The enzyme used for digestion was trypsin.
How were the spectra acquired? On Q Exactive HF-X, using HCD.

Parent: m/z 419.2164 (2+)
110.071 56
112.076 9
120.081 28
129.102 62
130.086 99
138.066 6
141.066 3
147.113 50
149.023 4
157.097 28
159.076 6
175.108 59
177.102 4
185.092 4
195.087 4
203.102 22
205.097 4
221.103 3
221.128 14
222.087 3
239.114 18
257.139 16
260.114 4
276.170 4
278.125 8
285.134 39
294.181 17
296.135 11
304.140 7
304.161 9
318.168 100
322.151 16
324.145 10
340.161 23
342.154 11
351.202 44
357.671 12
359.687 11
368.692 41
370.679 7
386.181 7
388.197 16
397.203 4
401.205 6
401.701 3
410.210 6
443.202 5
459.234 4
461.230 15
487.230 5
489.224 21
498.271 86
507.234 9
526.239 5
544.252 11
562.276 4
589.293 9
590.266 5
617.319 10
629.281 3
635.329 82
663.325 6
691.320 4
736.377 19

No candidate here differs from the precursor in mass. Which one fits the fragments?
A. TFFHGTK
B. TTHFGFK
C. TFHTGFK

B
Counting the matched b and y ions gives 5 for A, 13 for B and 9 for C.

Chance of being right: 0.99
Fragment assignments:
147.113 → y1
294.181 → y2
351.202 → y3
498.271 → y4
635.329 → y5
318.168 → y5++
736.377 → y6
368.692 → y6++
203.102 → b2
340.161 → b3
487.230 → b4
544.252 → b5
691.320 → b6
129.102 → y1-H2O
130.086 → y1-NH3
276.170 → y2-H2O
359.687 → y6-H2O++
185.092 → b2-H2O
322.151 → b3-H2O
526.239 → b5-H2O
175.108 → a2
459.234 → a4
663.325 → a6
410.210 → precursor-H2O++
177.102 → int FG-CO
205.097 → int FG
221.103 → int TH-H2O
239.114 → int TH
257.139 → int HF-CO
285.134 → int HF
342.154 → int HFG
386.181 → int THF
443.202 → int THFG
489.224 → int HFGF
110.071 → immonium H
120.081 → immonium F